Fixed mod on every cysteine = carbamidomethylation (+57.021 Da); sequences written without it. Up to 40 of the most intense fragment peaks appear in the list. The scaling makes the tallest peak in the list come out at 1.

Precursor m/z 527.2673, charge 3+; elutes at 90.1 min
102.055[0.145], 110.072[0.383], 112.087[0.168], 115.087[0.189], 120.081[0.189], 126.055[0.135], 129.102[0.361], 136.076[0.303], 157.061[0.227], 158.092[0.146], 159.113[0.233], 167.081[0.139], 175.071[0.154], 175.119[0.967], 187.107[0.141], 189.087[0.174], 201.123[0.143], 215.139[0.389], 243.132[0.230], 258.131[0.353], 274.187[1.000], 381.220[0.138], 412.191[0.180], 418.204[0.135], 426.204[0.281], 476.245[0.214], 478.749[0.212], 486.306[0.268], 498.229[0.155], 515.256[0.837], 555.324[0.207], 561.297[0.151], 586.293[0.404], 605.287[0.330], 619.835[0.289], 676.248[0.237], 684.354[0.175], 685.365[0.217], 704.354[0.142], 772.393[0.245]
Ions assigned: Imm-E = 102.055, Imm-R-NH3 = 112.087, b2(2+) = 129.102, y1-NH3 = 158.092, y1 = 175.119, y2 = 274.187, y4 = 476.245, y5 = 605.287, y6 = 704.354
Best match: KKNLS(ph)PGAVESDVR [90%]
Modified residues: phosphorylation on S5; Molecular formula: C63H111N20O25P; Mass error: +2.1 ppm; Matched intensity: 32%; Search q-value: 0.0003; From protein: Coatomer subunit alpha (COPA, P53621); Protein's organism: Homo sapiens; Observed mass: 1578.780 Da; Order taken from the database: N3-A8, S11-D12

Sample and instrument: The sample comes from Homo sapiens. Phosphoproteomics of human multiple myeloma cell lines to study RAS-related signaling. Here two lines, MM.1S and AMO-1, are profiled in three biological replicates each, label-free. Experimental condition: health: multiple myeloma; strain: AMO-1; extract: phosphopeptide enrichment (Fe3+-IMAC). The digest was prepared with trypsin. The fragmentation method was HCD, and the measurements were made on Q Exactive Plus.